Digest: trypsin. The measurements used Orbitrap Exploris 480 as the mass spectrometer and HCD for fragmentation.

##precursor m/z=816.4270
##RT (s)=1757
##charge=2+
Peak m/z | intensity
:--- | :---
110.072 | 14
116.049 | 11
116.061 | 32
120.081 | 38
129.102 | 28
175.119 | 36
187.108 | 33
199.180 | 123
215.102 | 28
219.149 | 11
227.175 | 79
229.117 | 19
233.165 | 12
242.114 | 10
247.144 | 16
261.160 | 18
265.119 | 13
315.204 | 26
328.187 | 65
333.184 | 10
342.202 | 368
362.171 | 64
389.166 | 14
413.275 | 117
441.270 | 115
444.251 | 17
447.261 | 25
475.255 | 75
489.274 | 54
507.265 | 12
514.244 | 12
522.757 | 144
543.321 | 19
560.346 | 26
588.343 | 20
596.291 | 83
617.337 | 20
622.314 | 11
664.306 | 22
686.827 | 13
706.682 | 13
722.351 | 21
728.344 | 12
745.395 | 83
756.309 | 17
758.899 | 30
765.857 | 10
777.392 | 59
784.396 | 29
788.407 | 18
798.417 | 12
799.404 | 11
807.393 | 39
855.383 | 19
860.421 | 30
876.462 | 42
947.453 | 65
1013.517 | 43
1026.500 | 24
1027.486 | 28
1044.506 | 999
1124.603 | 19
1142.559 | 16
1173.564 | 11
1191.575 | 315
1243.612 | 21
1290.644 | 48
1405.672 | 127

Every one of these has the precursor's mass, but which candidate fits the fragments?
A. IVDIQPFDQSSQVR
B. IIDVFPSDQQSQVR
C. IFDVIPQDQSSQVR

B, which is IIDVFPSDQQSQVR. Matched b and y fragment ions: 6 for A, 16 for B and 8 for C.

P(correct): 99%
Fragment matches: y1+ = 175.119, y4+ = 489.274, y5+ = 617.337, y6+ = 745.395, y7+ = 860.421, y8+ = 947.453, y9+ = 1044.506, y9++ = 522.757, y10+ = 1191.575, y10++ = 596.291, y11+ = 1290.644, y12+ = 1405.672, b2+ = 227.175, b3+ = 342.202, b4+ = 441.270, b5+ = 588.343, y9-H2O+ = 1026.500, y9-NH3+ = 1027.486, y9-NH3++ = 514.244, y10-H2O+ = 1173.564, a2+ = 199.180, a4+ = 413.275, a5+ = 560.346, int. DV-CO = 187.108, int. DV = 215.102, int. VF-CO = 219.149, int. ID = 229.117, int. VF = 247.144, int. IDV = 328.187, int. DVF = 362.171, int. IDVF = 475.255, Imm-F = 120.081